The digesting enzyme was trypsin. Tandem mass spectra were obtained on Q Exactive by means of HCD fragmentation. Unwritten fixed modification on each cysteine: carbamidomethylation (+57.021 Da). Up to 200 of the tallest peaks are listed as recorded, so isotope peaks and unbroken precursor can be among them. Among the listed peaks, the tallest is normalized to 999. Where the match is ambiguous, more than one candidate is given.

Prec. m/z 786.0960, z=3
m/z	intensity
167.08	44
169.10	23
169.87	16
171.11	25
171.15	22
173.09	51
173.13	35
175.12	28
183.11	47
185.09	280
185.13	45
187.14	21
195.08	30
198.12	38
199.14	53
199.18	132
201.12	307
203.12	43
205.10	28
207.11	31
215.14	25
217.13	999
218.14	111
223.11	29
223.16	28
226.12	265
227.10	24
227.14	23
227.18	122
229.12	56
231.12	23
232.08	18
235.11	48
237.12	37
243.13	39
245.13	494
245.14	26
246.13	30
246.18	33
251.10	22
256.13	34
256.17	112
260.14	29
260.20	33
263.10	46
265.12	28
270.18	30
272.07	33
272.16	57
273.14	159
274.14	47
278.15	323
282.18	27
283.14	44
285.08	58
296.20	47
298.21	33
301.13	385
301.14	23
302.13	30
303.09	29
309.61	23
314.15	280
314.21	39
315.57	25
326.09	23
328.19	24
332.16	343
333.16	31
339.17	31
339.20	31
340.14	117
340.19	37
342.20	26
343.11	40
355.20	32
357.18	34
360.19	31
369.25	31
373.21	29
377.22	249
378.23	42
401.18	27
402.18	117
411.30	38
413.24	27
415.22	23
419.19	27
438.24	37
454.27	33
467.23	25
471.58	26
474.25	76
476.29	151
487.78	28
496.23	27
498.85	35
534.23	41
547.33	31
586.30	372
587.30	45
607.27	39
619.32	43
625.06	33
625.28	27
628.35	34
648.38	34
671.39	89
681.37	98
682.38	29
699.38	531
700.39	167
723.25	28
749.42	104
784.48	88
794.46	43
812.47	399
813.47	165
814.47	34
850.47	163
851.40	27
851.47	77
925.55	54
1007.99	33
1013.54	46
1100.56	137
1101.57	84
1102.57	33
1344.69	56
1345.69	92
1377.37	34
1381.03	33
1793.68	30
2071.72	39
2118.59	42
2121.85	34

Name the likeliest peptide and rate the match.
HYTLALLLSPFSYTTTAVVMK, probability 99%

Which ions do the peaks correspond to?
mz,ion
699.38,b6+
812.47,b7+
301.13,b2+
586.30,b5+
332.16,int. SPF
278.15,y2+
314.15,int. SPF-H2O
377.22,y3+
700.39,b6+ 13C
813.47,b7+ 13C
850.47,y8+
273.14,a2+
476.29,y4+
1100.56,y10+
402.18,b3+
749.42,y7+
681.37,b6-H2O+
1345.69,y12+ 13C
671.39,a6+
784.48,a7+
1101.57,y10+ 13C
851.47,y8+ 13C
272.16,int. TAV
1344.69,y12+
925.55,b8+
296.20,int. LLS-H2O
274.14,int. TTA
1013.54,y9+
587.30,b5+ 13C
794.46,b7-H2O+
378.23,y3+ 13C
314.21,int. LLS
411.30,int. LALL
256.13,int. TTA-H2O
814.47,b7+ 13C2
648.38,y6+
454.27,b8-H2O++
1102.57,y10+ 13C2
298.21,int. LAL
360.19,y3-NH3+
333.16,int. SPF 13C
547.33,y5+
270.18,int. AVV
302.13,b2+ 13C
373.21,int. TTAV
260.14,y2-H2O+
682.38,b6-H2O+ 13C
419.19,int. SPFS